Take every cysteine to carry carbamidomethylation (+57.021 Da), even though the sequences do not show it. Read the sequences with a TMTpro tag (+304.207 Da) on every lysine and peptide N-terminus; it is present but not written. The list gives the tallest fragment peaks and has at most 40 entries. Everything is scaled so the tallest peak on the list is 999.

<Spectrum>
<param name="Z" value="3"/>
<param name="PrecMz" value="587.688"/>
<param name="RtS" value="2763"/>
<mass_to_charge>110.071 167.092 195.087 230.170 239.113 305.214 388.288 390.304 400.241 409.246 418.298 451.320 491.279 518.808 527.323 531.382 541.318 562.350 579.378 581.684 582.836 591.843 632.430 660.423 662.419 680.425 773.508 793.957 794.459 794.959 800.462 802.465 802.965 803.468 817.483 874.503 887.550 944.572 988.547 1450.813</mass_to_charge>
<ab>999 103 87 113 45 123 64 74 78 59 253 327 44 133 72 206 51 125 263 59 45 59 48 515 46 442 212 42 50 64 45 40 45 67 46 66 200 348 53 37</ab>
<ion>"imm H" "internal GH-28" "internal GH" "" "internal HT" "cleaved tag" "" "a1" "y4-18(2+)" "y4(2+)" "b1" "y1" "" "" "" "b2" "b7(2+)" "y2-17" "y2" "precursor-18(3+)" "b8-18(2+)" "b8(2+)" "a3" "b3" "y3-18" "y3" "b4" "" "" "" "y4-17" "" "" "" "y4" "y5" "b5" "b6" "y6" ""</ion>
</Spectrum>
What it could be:
#1 LLELNGHTQK: 99%
PTMs: only the fixed ones
Chemical formula: C66[13C]14H135N17[15N]4O22
Calculated mass: 1760.0442 Da
Explained intensity: 87%
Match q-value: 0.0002
Source protein: WD repeat-containing protein 41 (WDR41, Q9HAD4)
Location: 77-86
Protein's organism: Homo sapiens
Order not shown by the fragments: none

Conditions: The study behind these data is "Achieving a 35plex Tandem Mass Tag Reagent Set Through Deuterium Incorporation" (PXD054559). Sample species: Homo sapiens. Protein digestion was performed with trypsin. Fragmentation method: HCD.